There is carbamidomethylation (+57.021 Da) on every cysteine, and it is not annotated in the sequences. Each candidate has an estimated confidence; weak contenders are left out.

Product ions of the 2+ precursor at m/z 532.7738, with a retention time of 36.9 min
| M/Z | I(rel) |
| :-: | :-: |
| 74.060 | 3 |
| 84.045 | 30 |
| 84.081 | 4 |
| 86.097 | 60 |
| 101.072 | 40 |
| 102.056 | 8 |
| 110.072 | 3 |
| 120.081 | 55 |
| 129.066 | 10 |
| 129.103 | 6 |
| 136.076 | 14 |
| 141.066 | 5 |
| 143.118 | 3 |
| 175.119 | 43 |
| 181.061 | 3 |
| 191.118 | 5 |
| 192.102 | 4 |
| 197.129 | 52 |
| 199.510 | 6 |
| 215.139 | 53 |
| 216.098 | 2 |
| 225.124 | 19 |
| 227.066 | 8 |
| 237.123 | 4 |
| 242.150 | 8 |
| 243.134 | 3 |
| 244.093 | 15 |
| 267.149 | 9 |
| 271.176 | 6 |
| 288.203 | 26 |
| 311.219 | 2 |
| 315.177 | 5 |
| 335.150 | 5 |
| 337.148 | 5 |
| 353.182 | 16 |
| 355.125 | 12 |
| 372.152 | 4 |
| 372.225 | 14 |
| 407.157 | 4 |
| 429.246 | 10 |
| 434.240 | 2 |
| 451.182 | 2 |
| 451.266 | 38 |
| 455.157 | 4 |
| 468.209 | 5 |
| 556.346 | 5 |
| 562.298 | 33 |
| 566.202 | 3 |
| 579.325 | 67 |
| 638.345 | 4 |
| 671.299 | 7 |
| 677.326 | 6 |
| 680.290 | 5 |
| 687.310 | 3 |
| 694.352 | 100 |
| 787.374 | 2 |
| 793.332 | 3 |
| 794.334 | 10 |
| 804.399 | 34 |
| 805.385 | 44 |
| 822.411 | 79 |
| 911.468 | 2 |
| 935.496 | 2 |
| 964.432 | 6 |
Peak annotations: imm E-H2O at 84.045, imm L/I at 86.097, imm Q at 101.072, a1 at 102.056, imm Y at 136.076, y1 at 175.119, a2 at 215.139, QD-CO internal at 216.098, b2-H2O at 225.124, LQ internal at 242.150, b2 at 243.134, QD internal at 244.093, y2-NH3 at 271.176, y2 at 288.203, b3-H2O at 353.182, QDQ internal at 372.152, DQY internal at 407.157, y3-NH3 at 434.240, y3 at 451.266, b4-H2O at 468.209, y4-NH3 at 562.298, y4 at 579.325, y5-NH3 at 677.326, y5 at 694.352, y6-H2O at 804.399, y6-NH3 at 805.385, y6 at 822.411, y7 at 935.496
Putative peptide: ELQDQYLR, 99%
Formula: C46H73N13O16 | Monoisotopic mass: 1063.5298 Da | Explained intensity: 72% | Backbone bonds with an ion: 7 of 7 | Source protein: Protein GrpE (grpE, A0AA87NVC7)

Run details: Experimental condition: organism: Treponema phagedenis; material: cell pellet. Protein cleavage by trypsin. For these measurements the instrument was Q Exactive.